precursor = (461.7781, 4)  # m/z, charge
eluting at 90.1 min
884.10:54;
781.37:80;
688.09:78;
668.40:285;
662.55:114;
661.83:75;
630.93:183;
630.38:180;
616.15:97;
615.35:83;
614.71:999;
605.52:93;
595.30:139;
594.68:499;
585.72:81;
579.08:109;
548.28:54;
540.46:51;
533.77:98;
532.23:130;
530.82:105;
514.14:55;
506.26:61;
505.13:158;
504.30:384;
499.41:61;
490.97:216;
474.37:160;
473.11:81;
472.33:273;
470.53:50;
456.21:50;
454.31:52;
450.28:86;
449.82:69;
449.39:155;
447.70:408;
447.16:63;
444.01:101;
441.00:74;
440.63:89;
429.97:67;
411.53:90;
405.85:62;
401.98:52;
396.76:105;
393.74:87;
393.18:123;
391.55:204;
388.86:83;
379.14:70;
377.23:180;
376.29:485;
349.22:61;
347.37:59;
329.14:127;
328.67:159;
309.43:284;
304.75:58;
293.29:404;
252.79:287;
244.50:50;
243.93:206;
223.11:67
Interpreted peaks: 614.71 is b9²⁺ | 594.68 is y8²⁺ | 376.29 is y1 | 293.29 is b3²⁺ | 504.30 is y2 | 252.79 is y2²⁺ | 309.43 is y3²⁺ | 472.33 is b2 | 630.38 is y9²⁺ | 328.67 is b4²⁺ | 505.13 is y2+i | 393.18 is b5²⁺ | 579.08 is b8²⁺ | 605.52 is b9-H2O²⁺ | 449.82 is b6²⁺ | 454.31 is b2-H2O
Sequence: NK(tmt)LAELEEALQK(tmt) [99%]
Formula: C76[13C]8H144N18[15N]2O25; Monoisotopic mass: 1843.0821 Da; Error: +0.7 ppm; Explained intensity: 47%; Bonds covered: 9 of 11; Source protein: Keratin, type II cytoskeletal 5 (KRT5, P13647); Protein positions: 430-441; Observed mass: 1843.083 Da

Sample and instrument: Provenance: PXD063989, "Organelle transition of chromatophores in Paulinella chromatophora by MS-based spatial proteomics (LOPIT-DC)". The biological material was derived from Paulinella chromatophora. Bead-beating lysis, differential centrifugation into 10 fractions plus lysate; protein aggregation capture with trypsin digestion; TMT 11-plex labelling and pooling; 8 peptide fractions by BioSPE PepFrac tips; Orbitrap Fusion Lumos. Conditions of this sample: material: cells; channels: 10 differential centrifugation fractions plus whole cell lysate. The peptides result from digestion with trypsin. MS instrument: Orbitrap Fusion Lumos | fragmentation: CID. MS2 resolution: low (0.5 m/z tolerance).